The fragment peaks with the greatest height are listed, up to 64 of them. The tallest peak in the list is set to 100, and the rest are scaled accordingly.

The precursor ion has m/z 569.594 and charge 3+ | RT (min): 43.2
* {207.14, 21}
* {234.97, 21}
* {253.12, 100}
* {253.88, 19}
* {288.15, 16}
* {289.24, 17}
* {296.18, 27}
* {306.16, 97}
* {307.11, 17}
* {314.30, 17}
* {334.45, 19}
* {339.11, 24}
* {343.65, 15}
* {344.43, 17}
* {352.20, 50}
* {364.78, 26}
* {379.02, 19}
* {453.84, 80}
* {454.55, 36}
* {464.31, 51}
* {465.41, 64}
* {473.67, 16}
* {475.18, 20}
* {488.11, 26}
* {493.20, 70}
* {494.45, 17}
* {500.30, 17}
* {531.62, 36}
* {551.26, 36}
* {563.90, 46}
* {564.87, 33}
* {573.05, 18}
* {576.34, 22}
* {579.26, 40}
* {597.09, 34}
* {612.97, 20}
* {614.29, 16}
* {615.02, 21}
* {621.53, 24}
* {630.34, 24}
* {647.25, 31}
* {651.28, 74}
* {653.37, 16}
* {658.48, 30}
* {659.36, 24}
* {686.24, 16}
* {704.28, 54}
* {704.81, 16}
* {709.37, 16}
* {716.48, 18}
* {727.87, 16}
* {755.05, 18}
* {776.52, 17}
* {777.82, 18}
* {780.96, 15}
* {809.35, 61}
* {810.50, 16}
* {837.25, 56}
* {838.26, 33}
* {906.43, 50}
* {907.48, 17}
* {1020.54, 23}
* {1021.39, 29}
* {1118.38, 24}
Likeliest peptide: DHVINPGHWTEDMR
Conf.: 0.99
Other contenders: none
Modified residues: none
Calculated monoisotopic mass: 1705.7631 Da
Backbone bonds with an ion: 6 of 13
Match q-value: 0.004
Measured neutral mass: 1705.760 Da
Peak assignments:
* {207.14, 21} ?
* {234.97, 21} ?
* {253.12, 100} b2
* {253.88, 19} ?
* {288.15, 16} y2-H2O
* {289.24, 17} ?
* {296.18, 27} ?
* {306.16, 97} y2
* {307.11, 17} ?
* {314.30, 17} ?
* {334.45, 19} ?
* {339.11, 24} ?
* {343.65, 15} ?
* {344.43, 17} ?
* {352.20, 50} b3
* {364.78, 26} ?
* {379.02, 19} ?
* {453.84, 80} ?
* {454.55, 36} ?
* {464.31, 51} ?
* {465.41, 64} ?
* {473.67, 16} ?
* {475.18, 20} ?
* {488.11, 26} ?
* {493.20, 70} ?
* {494.45, 17} ?
* {500.30, 17} ?
* {531.62, 36} y13^3
* {551.26, 36} ?
* {563.90, 46} parent-H2O^3
* {564.87, 33} ?
* {573.05, 18} ?
* {576.34, 22} ?
* {579.26, 40} b5 or b10^2
* {597.09, 34} ?
* {612.97, 20} y10-H2O^2
* {614.29, 16} ?
* {615.02, 21} ?
* {621.53, 24} ?
* {630.34, 24} ?
* {647.25, 31} ?
* {651.28, 74} y5
* {653.37, 16} ?
* {658.48, 30} ?
* {659.36, 24} ?
* {686.24, 16} ?
* {704.28, 54} ?
* {704.81, 16} ?
* {709.37, 16} ?
* {716.48, 18} ?
* {727.87, 16} y12^2
* {755.05, 18} ?
* {776.52, 17} ?
* {777.82, 18} ?
* {780.96, 15} ?
* {809.35, 61} ?
* {810.50, 16} ?
* {837.25, 56} y6
* {838.26, 33} y6 isotope
* {906.43, 50} ?
* {907.48, 17} ?
* {1020.54, 23} ?
* {1021.39, 29} ?
* {1118.38, 24} ?

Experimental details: The biological material was derived from Arabidopsis thaliana. Recorded for this sample: genotype: DCS5 overexpression (YFP tag); treatment: immunoprecipitation bait DCS5 (YFP tag). Digestion enzyme: trypsin. Instrument: Orbitrap Fusion, HCD. Fragments were measured at unit resolution, so match them within 0.5 m/z.